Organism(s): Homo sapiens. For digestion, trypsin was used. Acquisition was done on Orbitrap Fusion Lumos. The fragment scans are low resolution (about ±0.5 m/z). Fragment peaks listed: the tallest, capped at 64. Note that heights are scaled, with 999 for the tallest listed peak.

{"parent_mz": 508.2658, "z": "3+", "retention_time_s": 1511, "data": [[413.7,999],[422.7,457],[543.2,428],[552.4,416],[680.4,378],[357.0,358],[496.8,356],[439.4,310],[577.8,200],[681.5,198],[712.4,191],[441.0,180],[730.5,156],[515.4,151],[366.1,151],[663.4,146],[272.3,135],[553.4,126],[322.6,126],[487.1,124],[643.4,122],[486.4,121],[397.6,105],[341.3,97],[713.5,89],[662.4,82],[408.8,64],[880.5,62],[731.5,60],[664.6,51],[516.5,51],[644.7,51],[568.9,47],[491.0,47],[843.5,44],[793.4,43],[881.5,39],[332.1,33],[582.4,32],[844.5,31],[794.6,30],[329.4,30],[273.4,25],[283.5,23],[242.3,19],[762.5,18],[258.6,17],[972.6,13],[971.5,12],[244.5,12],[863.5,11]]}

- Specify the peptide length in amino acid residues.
  A total of 11 residues.

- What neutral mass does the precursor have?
  1521.776 Da, where the mass equals 3 times (m/z − 1.00728).

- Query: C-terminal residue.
  Residue: arginine (R).

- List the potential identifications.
  1. (tmt)-DAVQSLQLS(ph)PR - almost certain

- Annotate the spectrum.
  413.7 [b6-H2O++], 422.7 [b6++], 543.2 [b8++], 552.4 [y4], 680.4 [y5], 357.0 [b5-H2O++], 439.4 [y3], 577.8 [b9-H3PO4++], 681.5 [y5 isotope], 712.4 [b5-H2O], 441.0 [y7++], 730.5 [b5], 515.4 [b3], 366.1 [b5++], 663.4 [y5-NH3], 272.3 [y2], 553.4 [y4 isotope], 643.4 [b4], 486.4 [b7++], 397.6 [y6++], 713.5 [b5-H2O isotope], 662.4 [y5-H2O], 880.5 [y7], 731.5 [b5 isotope], 516.5 [b3 isotope], 843.5 [b6], 793.4 [y6], 881.5 [y7 isotope], 582.4 [y5-H3PO4]

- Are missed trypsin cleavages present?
  Missed cleavages: none.

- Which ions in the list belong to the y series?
  y2, y3, y4, y5, y6 and y7.